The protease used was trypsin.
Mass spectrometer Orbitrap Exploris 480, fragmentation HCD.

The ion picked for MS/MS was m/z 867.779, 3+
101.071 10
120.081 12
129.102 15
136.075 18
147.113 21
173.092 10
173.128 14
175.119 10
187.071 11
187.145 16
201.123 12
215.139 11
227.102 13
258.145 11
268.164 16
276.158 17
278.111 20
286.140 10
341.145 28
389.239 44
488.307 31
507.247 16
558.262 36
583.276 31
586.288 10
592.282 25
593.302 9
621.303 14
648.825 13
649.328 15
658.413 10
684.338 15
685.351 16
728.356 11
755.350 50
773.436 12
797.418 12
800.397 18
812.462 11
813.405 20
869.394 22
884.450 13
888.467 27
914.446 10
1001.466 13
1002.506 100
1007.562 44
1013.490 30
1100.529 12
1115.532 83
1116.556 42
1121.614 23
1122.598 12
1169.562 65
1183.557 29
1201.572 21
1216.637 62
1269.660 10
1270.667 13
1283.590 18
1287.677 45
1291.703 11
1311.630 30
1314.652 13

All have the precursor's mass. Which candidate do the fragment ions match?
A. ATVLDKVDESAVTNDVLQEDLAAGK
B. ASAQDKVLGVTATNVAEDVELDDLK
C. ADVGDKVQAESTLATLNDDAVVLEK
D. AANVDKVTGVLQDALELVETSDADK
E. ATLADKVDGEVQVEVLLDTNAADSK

Final answer: C, ADVGDKVQAESTLATLNDDAVVLEK.

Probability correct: 99%
Interpreted peaks: y9 = 1002.506, y11 = 1216.637, y12 = 1287.677, y3 = 389.239, y4 = 488.307, b10 = 1013.490, b12-H2O = 1183.557, y8 = 888.467, b12-H2O(2+) = 592.282, b12 = 1201.572, y1 = 147.113, b8 = 813.405, y2 = 276.158, b10(2+) = 507.247, int(TL-CO) = 187.145, b7 = 685.351, b13-H2O(2+) isotope = 649.328, b14-H2O(2+) = 684.338, y1-H2O = 129.102, b13 = 1314.652, y12-H2O isotope = 1270.667, b9 = 884.450, b13-H2O(2+) = 648.825, y7 = 773.436, b11 = 1100.529, b2 = 187.071, int(TL) = 215.139, a3 = 258.145, y12-H2O = 1269.660, int(AT) = 173.092, y6 = 658.413, Imm-Q = 101.071, b6 = 586.288, b3 = 286.140